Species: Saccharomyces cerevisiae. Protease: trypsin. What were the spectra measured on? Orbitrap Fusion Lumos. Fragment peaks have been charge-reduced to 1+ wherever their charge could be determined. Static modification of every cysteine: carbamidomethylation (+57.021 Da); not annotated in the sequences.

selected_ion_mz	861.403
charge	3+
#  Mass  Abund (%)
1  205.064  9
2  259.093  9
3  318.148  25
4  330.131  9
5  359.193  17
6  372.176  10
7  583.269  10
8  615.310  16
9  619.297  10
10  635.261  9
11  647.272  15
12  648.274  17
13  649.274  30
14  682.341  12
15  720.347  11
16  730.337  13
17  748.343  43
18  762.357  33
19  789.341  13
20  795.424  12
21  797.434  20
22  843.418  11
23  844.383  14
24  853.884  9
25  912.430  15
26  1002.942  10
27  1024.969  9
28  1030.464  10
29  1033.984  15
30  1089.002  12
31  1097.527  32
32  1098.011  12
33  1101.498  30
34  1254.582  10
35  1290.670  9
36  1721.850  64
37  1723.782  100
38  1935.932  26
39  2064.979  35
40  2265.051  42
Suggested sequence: no peptide assigned